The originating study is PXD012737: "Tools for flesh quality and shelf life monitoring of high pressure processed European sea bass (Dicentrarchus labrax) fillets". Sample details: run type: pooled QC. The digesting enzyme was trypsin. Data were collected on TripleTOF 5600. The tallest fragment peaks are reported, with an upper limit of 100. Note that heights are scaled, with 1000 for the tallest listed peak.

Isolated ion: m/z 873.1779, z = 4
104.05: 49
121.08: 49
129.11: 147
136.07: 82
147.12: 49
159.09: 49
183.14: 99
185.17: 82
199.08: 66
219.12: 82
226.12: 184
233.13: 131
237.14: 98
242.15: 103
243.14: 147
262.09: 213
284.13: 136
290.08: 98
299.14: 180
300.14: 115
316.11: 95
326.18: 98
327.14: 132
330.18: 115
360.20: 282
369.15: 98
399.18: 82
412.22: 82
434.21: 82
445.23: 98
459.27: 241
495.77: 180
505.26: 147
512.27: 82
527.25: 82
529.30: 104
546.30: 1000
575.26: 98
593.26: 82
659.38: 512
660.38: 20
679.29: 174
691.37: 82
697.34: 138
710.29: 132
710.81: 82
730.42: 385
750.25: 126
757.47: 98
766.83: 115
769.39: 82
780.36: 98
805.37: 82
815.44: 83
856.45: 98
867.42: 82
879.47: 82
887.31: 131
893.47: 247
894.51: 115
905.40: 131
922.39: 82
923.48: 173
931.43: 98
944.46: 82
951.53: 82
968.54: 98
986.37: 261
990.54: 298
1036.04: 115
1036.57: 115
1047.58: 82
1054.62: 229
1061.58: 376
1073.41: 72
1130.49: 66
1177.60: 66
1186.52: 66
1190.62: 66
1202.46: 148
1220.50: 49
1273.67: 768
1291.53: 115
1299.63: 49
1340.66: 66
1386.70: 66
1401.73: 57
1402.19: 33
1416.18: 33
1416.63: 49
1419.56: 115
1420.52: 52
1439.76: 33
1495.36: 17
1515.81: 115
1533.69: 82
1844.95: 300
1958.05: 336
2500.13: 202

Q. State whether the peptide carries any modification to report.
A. Yes. Present: propionamide on C2.

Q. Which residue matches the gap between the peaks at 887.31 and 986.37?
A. A residue mass of 99.07, that of valine (V), matches the observed gap of 99.06.

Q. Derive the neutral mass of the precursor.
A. M = (m/z − 1.00728) × 4 = 3488.682 Da.

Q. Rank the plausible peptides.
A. DC[Propionamide]MDDVHVSFAQLLSELNKPDAPYALSVANR (prob. 99%)

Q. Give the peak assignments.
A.
ion	m/z
immonium M	104.05
int(VH)	237.14
a2	262.09
b2	290.08
y3	360.20
int(KPDA)	412.22
y4	459.27
y9²⁺	495.77
y5	546.30
y6	659.38
b12²⁺	710.29
y7	730.42
b6	750.25
b13²⁺	766.83
y16²⁺	879.47
b7	887.31
y8	893.47
b16-H2O²⁺	922.39
b16²⁺	931.43
b8	986.37
y9	990.54
y19²⁺	1036.04
y10	1061.58
b9	1073.41
b10-H2O	1202.46
y12	1273.67
b11	1291.53
y13	1401.73
b12	1419.56
y14	1515.81
y17	1844.95
y18	1958.05
b22	2500.13

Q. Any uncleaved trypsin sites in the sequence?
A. There are none.

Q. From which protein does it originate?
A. Serpin B6 (LOC127369140, A0A8C4HKL4), residues 111 to 141; the same sequence is also encoded elsewhere (other genes: 1).

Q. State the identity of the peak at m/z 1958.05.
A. Identity of m/z 1958.05: y18 - the last 18 residues (LSELNKPDAPYALSVANR), charge 1+.